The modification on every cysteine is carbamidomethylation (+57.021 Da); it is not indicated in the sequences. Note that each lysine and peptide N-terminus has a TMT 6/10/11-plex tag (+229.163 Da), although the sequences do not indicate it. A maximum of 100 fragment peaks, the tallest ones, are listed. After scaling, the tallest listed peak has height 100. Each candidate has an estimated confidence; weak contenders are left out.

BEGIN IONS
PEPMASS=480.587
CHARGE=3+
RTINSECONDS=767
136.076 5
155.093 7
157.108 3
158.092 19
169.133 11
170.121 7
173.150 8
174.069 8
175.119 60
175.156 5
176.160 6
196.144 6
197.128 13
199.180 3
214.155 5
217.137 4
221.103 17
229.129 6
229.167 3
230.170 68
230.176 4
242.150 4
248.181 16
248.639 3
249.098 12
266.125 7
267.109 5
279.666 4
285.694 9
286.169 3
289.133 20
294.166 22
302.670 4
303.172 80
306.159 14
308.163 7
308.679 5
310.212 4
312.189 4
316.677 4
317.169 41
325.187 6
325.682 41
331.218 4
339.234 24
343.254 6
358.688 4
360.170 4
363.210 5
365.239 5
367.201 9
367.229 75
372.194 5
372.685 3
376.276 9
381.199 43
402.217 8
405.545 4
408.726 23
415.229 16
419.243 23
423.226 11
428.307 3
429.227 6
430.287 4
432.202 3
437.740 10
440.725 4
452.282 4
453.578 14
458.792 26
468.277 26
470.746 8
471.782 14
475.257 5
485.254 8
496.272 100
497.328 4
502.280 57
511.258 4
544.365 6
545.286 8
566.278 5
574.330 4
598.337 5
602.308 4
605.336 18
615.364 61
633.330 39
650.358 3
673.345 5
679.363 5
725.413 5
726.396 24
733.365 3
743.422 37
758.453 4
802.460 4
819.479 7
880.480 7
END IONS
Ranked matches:
1) HEHQLM(ox)LMR: almost certain
Modified residues: oxidation on M6 | Calculated monoisotopic mass: 1438.7376 Da | Backbone bonds with an ion: 8 of 8 | Order not shown by the fragments: none
Fragment assignments: 157.108 [y(1)-H2O], 158.092 [y(1)-NH3], 175.119 [y(1)], 230.170 [whole tag], 248.639 [b(2)(2+)], 289.133 [y(2)-NH3], 306.159 [y(2)], 308.163 [b(3)-H2O(2+)], 317.169 [b(3)(2+)], 339.234 [a(1)], 367.229 [b(1)], 372.194 [b(4)-H2O(2+)], 372.685 [b(4)-NH3(2+)], 381.199 [b(4)(2+)], 402.217 [y(3)-NH3], 419.243 [y(3)], 429.227 [b(5)-NH3(2+)], 437.740 [b(5)(2+)], 468.277 [a(2)], 496.272 [b(2)], 502.280 [y(4)-CH4SO], 511.258 [b(6)(2+)], 566.278 [y(4)], 605.336 [a(3)], 615.364 [y(5)-CH4SO], 633.330 [b(3)], 679.363 [y(5)], 743.422 [y(6)-CH4SO], 880.480 [y(7)-CH4SO]

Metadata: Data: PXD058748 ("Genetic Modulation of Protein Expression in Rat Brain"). The sample material stems from Rattus norvegicus. The sample: material: whole brain. Proteolysis: trypsin. The measurements used Orbitrap Fusion as the mass spectrometer and HCD for fragmentation.